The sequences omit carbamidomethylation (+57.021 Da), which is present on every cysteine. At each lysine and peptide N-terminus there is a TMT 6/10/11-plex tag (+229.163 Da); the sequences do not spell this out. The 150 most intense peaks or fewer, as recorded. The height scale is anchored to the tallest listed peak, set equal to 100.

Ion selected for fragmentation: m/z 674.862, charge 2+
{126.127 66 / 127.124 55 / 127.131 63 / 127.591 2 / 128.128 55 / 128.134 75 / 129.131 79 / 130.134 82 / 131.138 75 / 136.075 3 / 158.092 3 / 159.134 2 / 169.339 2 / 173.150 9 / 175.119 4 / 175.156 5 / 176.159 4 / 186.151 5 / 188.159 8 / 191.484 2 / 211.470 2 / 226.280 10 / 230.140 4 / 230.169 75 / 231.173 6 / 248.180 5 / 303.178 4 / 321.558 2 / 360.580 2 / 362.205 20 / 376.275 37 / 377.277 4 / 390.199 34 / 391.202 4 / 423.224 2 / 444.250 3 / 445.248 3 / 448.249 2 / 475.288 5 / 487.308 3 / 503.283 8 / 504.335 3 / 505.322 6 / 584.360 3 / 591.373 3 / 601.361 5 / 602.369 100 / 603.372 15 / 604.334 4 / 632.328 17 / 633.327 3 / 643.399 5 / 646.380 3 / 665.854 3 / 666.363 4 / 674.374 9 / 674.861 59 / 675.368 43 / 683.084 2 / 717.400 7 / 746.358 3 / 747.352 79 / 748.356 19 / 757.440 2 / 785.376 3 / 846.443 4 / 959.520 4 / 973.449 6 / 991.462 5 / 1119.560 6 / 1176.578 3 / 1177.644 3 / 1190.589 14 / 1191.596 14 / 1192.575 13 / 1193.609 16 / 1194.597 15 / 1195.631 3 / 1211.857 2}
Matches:
#1 CLEDPEK | 99%
Modifications: only the fixed ones
Elemental formula: C52[13C]8H99N11[15N]2O19S
Theoretical neutral mass: 1347.7110 Da
Matched intensity: 83%
Backbone bonds with an ion: 6 of 6
From protein: Triple functional domain protein (TRIO, O75962)
Neutral mass: 1347.709 Da
Order taken from the database: none
Fragment ions:
reporter ion: 126.127
reporter ion: 127.124
reporter ion: 127.131
reporter ion: 128.128
reporter ion: 128.134
reporter ion: 129.131
reporter ion: 130.134
reporter ion: 131.138
tag ion: 230.169
tag ion iso1: 231.173
a1: 362.205
y1: 376.275
y1 iso1: 377.277
b1: 390.199
b1 iso1: 391.202
a2: 475.288
y2-H2O: 487.308
b2: 503.283
y2: 505.322
y3-H2O: 584.360
y3: 602.369
y3 iso1: 603.372
a3: 604.334
b3: 632.328
b3 iso1: 633.327
precursor-H2O++: 665.854
precursor++: 674.861
precursor++ iso1: 675.368
y4: 717.400
b4: 747.352
b4 iso1: 748.356
y5: 846.443
y6: 959.520
b6: 973.449

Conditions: In terms of species, the sample is from Homo sapiens. Recorded for this sample: strain: SaOS-2; material: osteosarcoma cells; tmt mix: MST4 overexpression and empty vector control, three replicates each. Proteolytic enzyme: trypsin. Acquisition: HCD on Orbitrap Fusion.